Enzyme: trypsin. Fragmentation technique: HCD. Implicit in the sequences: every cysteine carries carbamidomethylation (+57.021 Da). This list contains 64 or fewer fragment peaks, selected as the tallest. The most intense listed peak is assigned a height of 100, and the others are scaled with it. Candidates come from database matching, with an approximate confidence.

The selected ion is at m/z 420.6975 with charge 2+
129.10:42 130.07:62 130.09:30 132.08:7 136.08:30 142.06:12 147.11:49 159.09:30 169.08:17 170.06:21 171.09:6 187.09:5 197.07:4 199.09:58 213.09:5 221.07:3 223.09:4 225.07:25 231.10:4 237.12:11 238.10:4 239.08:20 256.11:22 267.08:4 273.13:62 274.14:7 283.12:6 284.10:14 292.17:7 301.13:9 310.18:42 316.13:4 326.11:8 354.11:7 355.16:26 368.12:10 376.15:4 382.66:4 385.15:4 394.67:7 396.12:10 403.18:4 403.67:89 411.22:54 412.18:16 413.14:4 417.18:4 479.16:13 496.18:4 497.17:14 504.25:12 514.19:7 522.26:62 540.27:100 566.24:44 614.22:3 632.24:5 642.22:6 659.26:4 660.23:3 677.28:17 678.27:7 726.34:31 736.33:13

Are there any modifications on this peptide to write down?
No.

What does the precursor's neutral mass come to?
Neutral mass: 839.380 Da; formula: (m/z − 1.00728) × 2.

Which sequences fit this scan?
NWETYK
How sure: 99%

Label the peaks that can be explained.
* 147.11 = y1
* 310.18 = y2
* 411.22 = y3
* 540.27 = y4
* 726.34 = y5
* 301.13 = b2
* 129.10 = y1-H2O
* 130.09 = y1-NH3
* 292.17 = y2-H2O
* 522.26 = y4-H2O
* 355.16 = y5-NH3^2
* 283.12 = b2-H2O
* 284.10 = b2-NH3
* 413.14 = b3-NH3
* 514.19 = b4-NH3
* 273.13 = a2
* 412.18 = p-NH3^2
* 213.09 = internal ET-H2O
* 231.10 = internal ET
* 316.13 = internal WE
* 417.18 = internal WET
* 136.08 = immonium Y
* 159.09 = immonium W

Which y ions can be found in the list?
y1, y2, y3, y4 and y5.

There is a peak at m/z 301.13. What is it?
At m/z 301.13 the ion is b2, which denotes the first 2 residues (NW), charge 1+.

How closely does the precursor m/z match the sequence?
The mass error is -1.1 ppm, as the calculated m/z is 420.6980.